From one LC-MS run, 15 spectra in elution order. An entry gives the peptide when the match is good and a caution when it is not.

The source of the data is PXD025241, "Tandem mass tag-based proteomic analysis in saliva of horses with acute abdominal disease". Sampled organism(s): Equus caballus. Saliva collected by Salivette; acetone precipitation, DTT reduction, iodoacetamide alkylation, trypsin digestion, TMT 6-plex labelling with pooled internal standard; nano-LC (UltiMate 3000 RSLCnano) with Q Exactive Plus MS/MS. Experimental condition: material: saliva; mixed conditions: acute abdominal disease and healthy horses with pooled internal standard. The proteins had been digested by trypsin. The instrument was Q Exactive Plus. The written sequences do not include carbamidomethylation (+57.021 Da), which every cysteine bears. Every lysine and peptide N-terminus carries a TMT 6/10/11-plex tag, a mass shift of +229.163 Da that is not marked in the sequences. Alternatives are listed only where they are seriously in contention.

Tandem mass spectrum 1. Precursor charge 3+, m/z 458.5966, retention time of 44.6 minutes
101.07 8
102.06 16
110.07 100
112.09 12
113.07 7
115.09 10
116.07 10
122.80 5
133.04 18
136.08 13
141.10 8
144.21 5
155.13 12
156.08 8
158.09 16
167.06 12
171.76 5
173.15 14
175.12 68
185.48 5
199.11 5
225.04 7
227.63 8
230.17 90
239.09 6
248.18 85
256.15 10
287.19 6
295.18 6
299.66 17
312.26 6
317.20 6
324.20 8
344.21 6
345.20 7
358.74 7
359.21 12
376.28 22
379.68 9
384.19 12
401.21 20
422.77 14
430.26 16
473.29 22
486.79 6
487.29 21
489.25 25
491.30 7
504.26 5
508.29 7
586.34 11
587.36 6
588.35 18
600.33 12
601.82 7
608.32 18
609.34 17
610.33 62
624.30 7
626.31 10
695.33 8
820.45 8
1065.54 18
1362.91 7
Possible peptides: {"EKQEPER": 0.95}
Calculated mass: 1372.7716 Da | Matched intensity: 30%
Assigned peaks: y1 = 175.12, y3 = 401.21, y6++ = 508.29, b1 = 359.21, b2++ = 358.74, b3++ = 422.77, b4++ = 487.29, b6++ = 600.33, y1-NH3 = 158.09, y3-NH3 = 384.19, Q immonium = 101.07, E immonium = 102.06, R-NH3 immonium = 112.09, intact tag = 230.17

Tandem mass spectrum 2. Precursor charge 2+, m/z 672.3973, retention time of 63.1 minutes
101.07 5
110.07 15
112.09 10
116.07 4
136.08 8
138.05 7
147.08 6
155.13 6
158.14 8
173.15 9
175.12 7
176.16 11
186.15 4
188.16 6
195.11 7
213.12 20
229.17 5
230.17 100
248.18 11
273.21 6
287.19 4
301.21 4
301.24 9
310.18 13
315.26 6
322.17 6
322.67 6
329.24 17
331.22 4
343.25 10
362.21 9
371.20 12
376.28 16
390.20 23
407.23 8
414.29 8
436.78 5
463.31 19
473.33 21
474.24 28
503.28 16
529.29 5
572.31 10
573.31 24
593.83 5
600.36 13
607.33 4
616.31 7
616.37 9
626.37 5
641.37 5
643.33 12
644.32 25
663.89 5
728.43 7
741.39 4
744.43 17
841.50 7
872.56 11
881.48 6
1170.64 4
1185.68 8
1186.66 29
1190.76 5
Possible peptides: {"CLLQHSK": 0.99}
Calculated mass: 1342.7797 Da | Matched intensity: 37%
Assigned peaks: y1 = 376.28, y2 = 463.31, y3 = 600.36, y4 = 728.43, y5 = 841.50, b1 = 390.20, b2 = 503.28, b3 = 616.37, b4 = 744.43, b5 = 881.48, a1 = 362.21, precursor-NH3++ = 663.89, Q immonium = 101.07, H immonium = 110.07, intact tag = 230.17

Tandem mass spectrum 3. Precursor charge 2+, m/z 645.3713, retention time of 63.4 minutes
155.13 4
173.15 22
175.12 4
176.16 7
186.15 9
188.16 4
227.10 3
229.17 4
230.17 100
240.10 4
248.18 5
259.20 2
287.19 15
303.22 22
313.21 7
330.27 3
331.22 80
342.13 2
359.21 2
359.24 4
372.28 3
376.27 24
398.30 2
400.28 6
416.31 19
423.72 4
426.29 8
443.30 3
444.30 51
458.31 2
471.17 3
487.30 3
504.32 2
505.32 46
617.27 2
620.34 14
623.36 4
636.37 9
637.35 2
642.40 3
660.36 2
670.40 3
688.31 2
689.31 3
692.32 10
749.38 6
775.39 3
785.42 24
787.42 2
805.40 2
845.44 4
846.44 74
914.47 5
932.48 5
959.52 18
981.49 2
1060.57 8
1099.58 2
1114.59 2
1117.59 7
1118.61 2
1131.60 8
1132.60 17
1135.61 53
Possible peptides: {"TLPEDEK": 0.99}
Calculated mass: 1288.7280 Da | Matched intensity: 67% | Protein match: Albumin (ALB, P35747) | Organism: Equus caballus
Assigned peaks: y1 = 376.27, y2 = 505.32, y3 = 620.34, y4 = 749.38, y5 = 846.44, y5++ = 423.72, y6 = 959.52, b1 = 331.22, b2 = 444.30, b4 = 670.40, b5 = 785.42, b6 = 914.47, y1-NH3 = 359.24, y2-H2O = 487.30, b2-H2O = 426.29, a1 = 303.22, a2 = 416.31, a4 = 642.40, precursor-H2O++ = 636.37, internal-PE = 227.10, internal-PED = 342.13, internal-PEDE = 471.17, intact tag = 230.17

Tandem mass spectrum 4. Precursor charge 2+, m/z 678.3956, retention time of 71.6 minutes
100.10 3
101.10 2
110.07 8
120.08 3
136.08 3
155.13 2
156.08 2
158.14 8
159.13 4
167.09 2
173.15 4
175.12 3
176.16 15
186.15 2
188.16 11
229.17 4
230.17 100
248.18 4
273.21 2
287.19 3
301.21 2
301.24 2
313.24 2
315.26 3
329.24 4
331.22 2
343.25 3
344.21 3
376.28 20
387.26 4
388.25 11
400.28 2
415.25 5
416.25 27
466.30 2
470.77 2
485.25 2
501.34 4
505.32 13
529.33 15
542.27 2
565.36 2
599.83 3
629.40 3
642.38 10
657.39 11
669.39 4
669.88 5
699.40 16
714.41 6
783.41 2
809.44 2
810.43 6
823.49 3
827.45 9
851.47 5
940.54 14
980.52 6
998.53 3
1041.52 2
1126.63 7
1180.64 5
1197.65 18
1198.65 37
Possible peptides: {"WLQGHEK": 0.99}
Calculated mass: 1354.7763 Da | Matched intensity: 60%
Assigned peaks: y1 = 376.28, y2 = 505.32, y3 = 642.38, y4 = 699.40, y5 = 827.45, y6 = 940.54, y6++ = 470.77, b1 = 416.25, b2 = 529.33, b3 = 657.39, b4 = 714.41, b5 = 851.47, b6 = 980.52, y5-H2O = 809.44, y5-NH3 = 810.43, a1 = 388.25, a2 = 501.34, a3 = 629.40, precursor-H2O++ = 669.39, precursor-NH3++ = 669.88, H immonium = 110.07, intact tag = 230.17

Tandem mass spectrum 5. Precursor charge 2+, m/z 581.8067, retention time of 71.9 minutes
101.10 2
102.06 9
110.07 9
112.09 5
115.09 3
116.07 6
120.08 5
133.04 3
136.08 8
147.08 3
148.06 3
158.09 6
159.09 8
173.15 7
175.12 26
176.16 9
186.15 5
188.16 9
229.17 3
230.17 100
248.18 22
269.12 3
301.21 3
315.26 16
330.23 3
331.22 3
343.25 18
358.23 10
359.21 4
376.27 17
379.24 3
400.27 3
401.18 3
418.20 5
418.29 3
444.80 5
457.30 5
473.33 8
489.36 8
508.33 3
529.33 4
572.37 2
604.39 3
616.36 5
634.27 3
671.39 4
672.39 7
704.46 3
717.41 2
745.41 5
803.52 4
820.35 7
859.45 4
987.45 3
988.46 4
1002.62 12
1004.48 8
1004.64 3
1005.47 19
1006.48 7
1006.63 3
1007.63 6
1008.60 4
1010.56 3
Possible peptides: {"LWSENER": 0.99}
Calculated mass: 1161.5981 Da | Matched intensity: 46% | Protein match: Mucin 5AC, oligomeric mucus/gel-forming (A0A9L0SP35) | Organism: Equus caballus
Assigned peaks: y1 = 175.12, y3 = 418.20, y5 = 634.27, y6 = 820.35, b1 = 343.25, b2 = 529.33, b3 = 616.36, b4 = 745.41, b5 = 859.45, y1-NH3 = 158.09, y3-NH3 = 401.18, a1 = 315.26, a4 = 717.41, E immonium = 102.06, R-NH3 immonium = 112.09, W immonium = 159.09, intact tag = 230.17

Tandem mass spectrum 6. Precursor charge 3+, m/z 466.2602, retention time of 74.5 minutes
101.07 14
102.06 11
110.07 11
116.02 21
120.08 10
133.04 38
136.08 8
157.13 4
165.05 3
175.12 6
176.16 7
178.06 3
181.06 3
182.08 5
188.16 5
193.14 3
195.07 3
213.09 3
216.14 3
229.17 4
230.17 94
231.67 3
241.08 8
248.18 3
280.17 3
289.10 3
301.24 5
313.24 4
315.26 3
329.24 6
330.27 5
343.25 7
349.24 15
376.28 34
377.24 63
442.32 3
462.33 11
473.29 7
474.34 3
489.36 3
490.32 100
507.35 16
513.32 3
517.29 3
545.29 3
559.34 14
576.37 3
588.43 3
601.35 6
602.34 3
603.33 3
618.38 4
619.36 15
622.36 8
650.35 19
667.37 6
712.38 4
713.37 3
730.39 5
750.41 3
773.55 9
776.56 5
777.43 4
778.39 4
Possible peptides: {"FLCQENK": 0.90}
Calculated mass: 1395.7586 Da | Matched intensity: 65% | Protein match: Polymeric immunoglobulin receptor (PIGR, A0A9L0T780) | Organism: Equus caballus
Assigned peaks: y1 = 376.28, y3 = 619.36, b1 = 377.24, b2 = 490.32, b3 = 650.35, y2-NH3 = 473.29, y3-H2O = 601.35, y4-NH3 = 730.39, a1 = 349.24, a2 = 462.33, a3 = 622.36, internal-CQ = 289.10, Q immonium = 101.07, E immonium = 102.06, F immonium = 120.08, C(cam) immonium = 133.04, intact tag = 230.17

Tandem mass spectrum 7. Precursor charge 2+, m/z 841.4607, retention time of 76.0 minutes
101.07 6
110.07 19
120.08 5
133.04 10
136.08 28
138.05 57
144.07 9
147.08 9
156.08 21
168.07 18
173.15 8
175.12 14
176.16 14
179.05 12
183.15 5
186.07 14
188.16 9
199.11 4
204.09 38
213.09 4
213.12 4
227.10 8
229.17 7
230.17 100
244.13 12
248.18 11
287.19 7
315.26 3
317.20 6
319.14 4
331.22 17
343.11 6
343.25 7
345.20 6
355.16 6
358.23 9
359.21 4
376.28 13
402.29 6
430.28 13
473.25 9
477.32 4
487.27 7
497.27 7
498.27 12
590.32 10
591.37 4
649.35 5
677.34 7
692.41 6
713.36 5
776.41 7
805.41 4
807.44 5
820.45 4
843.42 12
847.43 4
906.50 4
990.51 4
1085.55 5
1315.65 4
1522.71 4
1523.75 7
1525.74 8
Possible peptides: {"QDGFVVDTNTK": 0.90}
Calculated mass: 1680.9088 Da | Matched intensity: 27%
Assigned peaks: y1 = 376.28, y2 = 477.32, y3 = 591.37, y4 = 692.41, y5 = 807.44, y6 = 906.50, b1 = 358.23, b2 = 473.25, b4 = 677.34, b5 = 776.41, b7 = 990.51, a4 = 649.35, Q immonium = 101.07, F immonium = 120.08, intact tag = 230.17

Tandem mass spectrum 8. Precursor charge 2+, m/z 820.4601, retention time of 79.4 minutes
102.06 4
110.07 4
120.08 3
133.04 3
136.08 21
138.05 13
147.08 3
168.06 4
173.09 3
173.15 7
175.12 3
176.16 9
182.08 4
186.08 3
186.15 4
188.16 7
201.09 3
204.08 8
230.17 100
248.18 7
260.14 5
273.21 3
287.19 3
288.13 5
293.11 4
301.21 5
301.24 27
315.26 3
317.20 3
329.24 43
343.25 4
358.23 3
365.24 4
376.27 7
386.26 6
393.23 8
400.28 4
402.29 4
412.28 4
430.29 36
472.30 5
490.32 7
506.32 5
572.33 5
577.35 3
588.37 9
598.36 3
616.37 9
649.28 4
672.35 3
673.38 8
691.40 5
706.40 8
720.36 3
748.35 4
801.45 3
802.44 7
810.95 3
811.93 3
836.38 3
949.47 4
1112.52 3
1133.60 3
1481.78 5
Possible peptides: {"YLAEVATGDNK picked at isotope +1": 0.60, "none of these": 0.40}
Assigned peaks: y1 = 376.27, y2 = 490.32, y9 = 1133.60, b1 = 393.23, b2 = 506.32, b3 = 577.35, b4 = 706.40, a1 = 365.24, precursor-H2O++ = 810.95, E immonium = 102.06, Y immonium = 136.08, intact tag = 230.17

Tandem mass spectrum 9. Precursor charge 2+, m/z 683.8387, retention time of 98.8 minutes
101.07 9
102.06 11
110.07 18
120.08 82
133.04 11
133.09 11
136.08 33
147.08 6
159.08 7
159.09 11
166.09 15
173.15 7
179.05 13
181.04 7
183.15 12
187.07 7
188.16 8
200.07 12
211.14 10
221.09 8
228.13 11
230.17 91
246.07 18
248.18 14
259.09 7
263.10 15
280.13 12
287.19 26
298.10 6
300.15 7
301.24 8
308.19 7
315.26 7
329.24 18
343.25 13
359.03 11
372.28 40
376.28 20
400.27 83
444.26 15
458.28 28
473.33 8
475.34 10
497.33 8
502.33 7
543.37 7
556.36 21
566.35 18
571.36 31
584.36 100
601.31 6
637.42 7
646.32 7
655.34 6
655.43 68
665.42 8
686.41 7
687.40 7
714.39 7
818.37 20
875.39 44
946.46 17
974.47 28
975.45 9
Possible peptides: {"VDSDGDGVINF": 0.99}
Calculated mass: 1365.6615 Da | Matched intensity: 31% | Protein match: Calmodulin like 5 (CALML5, A0A9L0RU14) | Organism: Equus caballus
Assigned peaks: y1 = 166.09, y2 = 280.13, b1 = 329.24, b2 = 444.26, b4 = 646.32, b6 = 818.37, b7 = 875.39, b8 = 974.47, y2-NH3 = 263.10, a1 = 301.24, a8 = 946.46, F immonium = 120.08, intact tag = 230.17

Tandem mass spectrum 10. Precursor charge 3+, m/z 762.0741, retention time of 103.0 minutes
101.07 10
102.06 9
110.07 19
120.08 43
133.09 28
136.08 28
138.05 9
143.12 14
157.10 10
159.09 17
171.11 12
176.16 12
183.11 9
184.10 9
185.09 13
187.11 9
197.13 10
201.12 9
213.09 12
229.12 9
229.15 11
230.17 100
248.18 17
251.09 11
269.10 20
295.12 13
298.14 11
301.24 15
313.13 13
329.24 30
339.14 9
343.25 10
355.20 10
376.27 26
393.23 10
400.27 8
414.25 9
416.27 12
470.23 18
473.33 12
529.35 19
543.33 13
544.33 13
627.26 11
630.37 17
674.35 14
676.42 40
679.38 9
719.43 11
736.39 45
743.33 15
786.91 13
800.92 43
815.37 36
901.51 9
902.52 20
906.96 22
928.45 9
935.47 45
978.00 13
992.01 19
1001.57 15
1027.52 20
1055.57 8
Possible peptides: {"YGSYDIAKDEPDGLAVL": 0.99}
Calculated mass: 2283.2040 Da | Matched intensity: 34% | Protein match: Carbonic anhydrase (CA6, B7X749) | Organism: Equus caballus
Assigned peaks: b1 = 393.23, b5 = 815.37, b6 = 928.45, b9++ = 736.39, b10++ = 800.92, b12++ = 906.96, b13++ = 935.47, b14++ = 992.01, b15++ = 1027.52, E immonium = 102.06, Y immonium = 136.08, intact tag = 230.17

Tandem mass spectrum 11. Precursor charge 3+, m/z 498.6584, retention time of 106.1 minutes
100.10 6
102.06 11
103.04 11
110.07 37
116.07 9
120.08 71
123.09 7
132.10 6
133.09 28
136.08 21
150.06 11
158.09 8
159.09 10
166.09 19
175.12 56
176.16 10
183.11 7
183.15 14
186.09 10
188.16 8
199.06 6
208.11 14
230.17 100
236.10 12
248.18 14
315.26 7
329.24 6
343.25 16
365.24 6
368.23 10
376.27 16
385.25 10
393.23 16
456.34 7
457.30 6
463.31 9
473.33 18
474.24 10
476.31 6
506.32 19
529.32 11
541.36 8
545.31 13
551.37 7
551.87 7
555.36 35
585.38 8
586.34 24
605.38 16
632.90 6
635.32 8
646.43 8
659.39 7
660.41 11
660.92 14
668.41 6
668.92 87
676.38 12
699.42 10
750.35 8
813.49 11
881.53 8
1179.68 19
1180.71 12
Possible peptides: {"YLVFKPLR": 0.95}
Calculated mass: 1492.9536 Da | Matched intensity: 37%
Assigned peaks: y1 = 175.12, y3 = 385.25, y7++ = 551.37, b1 = 393.23, b2 = 506.32, b3 = 605.38, b5++ = 555.36, y1-NH3 = 158.09, y3-NH3 = 368.23, a1 = 365.24, F immonium = 120.08, Y immonium = 136.08, intact tag = 230.17, y7++ iso1 = 551.87

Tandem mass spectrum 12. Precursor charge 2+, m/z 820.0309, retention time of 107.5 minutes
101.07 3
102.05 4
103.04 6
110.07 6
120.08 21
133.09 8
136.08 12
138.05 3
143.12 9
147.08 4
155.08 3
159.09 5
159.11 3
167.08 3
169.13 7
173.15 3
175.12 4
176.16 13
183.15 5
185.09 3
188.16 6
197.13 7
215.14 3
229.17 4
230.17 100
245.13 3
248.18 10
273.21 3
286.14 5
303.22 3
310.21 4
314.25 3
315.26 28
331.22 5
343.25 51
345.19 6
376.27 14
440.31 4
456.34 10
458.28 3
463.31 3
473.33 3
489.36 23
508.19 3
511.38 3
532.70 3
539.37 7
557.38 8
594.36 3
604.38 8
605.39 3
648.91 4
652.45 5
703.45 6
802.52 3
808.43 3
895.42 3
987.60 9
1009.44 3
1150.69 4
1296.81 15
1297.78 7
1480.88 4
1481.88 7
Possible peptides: {"LPVIGQVVDLK": 0.99}
Calculated mass: 1638.0486 Da | Matched intensity: 55%
Assigned peaks: y1 = 376.27, y2 = 489.36, y3 = 604.38, y4 = 703.45, y5 = 802.52, y7 = 987.60, y10 = 1296.81, y10++ = 648.91, b1 = 343.25, b2 = 440.31, b3 = 539.37, b4 = 652.45, b9 = 1150.69, a1 = 315.26, a3 = 511.38, internal-PVI = 310.21, internal-PVIGQV = 594.36, Q immonium = 101.07, intact tag = 230.17

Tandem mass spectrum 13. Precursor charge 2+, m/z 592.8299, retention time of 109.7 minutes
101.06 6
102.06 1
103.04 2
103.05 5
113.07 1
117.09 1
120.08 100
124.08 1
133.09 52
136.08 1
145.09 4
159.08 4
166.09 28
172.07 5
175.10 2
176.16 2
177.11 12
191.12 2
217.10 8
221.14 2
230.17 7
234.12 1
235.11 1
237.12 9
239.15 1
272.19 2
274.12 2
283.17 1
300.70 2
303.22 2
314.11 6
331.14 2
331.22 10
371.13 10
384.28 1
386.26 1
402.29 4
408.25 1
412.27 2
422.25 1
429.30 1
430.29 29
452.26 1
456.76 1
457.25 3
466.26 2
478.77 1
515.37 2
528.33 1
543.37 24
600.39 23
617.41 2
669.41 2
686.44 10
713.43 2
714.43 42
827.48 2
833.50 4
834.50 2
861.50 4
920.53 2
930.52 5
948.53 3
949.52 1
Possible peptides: {"TVLGNFSAF": 0.99}
Calculated mass: 1183.6440 Da | Matched intensity: 68% | Protein match: Albumin (ALB, P35747) | Organism: Equus caballus
Assigned peaks: y1 = 166.09, y2 = 237.12, b1 = 331.22, b2 = 430.29, b3 = 543.37, b4 = 600.39, b5 = 714.43, b6 = 861.50, b7 = 948.53, b2-H2O = 412.27, b7-H2O = 930.52, a1 = 303.22, a2 = 402.29, a3 = 515.37, a5 = 686.44, a6 = 833.50, internal-SA = 159.08, internal-GN = 172.07, internal-FS-H2O = 217.10, internal-FS = 235.11, F immonium = 120.08, intact tag = 230.17

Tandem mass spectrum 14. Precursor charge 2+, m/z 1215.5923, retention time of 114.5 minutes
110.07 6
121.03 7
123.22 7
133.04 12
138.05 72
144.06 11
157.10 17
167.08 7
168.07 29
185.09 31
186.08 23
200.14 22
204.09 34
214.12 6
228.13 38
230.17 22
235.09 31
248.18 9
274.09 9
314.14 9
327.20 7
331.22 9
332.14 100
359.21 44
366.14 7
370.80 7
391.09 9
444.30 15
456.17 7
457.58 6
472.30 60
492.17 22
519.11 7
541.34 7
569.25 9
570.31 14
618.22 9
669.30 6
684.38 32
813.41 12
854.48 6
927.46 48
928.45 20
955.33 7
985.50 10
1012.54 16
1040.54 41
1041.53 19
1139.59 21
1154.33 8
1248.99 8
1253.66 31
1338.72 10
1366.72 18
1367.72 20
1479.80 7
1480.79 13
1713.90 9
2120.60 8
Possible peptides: {"EIPDENIVNIINIDDCPSE picked at isotope +2": 0.95}
Calculated mass: 2427.1678 Da | Matched intensity: 64% | Protein match: Lipocalin/cytosolic fatty-acid binding domain-containing protein (LOC106781327, A0A9L0T441) | Organism: Equus caballus
Assigned peaks: y2 = 235.09, y3 = 332.14, y4 = 492.17, b1 = 359.21, b2 = 472.30, b4 = 684.38, b5 = 813.41, b6 = 927.46, b7 = 1040.54, b8 = 1139.59, b9 = 1253.66, b10 = 1366.72, y3-H2O = 314.14, a1 = 331.22, a2 = 444.30, a7 = 1012.54, internal-PS-CO = 157.10, internal-PS-H2O = 167.08, internal-PS = 185.09, internal-NI-CO = 200.14, internal-VN = 214.12, internal-NI = 228.13, internal-NIV = 327.20, internal-DDC = 391.09, internal-PDEN = 456.17, internal-PDENI = 569.25, C(cam) immonium = 133.04, intact tag = 230.17, b10 iso1 = 1367.72

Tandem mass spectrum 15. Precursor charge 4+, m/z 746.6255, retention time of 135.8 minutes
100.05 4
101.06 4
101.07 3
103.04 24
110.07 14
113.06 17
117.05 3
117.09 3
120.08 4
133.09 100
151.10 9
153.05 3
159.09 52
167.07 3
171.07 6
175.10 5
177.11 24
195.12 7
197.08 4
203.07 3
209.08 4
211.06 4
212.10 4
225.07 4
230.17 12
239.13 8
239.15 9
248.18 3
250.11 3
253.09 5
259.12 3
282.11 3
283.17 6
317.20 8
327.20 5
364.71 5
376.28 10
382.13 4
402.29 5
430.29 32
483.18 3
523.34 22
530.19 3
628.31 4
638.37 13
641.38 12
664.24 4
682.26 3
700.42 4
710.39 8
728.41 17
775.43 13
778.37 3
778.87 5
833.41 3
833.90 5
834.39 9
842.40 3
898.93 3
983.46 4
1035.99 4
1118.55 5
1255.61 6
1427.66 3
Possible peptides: {"SIPNSWSDAIQNWHDEVHDFK": 0.99}
Calculated mass: 2982.4666 Da | Matched intensity: 48%
Assigned peaks: y1 = 376.28, y2 = 523.34, y3 = 638.37, y4 = 775.43, y7 = 1118.55, y8 = 1255.61, y8++ = 628.31, y10++ = 778.37, y11++ = 842.40, y12++ = 898.93, b1 = 317.20, b2 = 430.29, b4 = 641.38, b5 = 728.41, y11-H2O++ = 833.41, y11-NH3++ = 833.90, y14-NH3++ = 983.46, b5-H2O = 710.39, a2 = 402.29, a5 = 700.42, internal-SD = 203.07, internal-PN = 212.10, internal-HD = 253.09, internal-HDE = 382.13, Q immonium = 101.07, H immonium = 110.07, F immonium = 120.08, W immonium = 159.09, intact tag = 230.17, y10++ iso1 = 778.87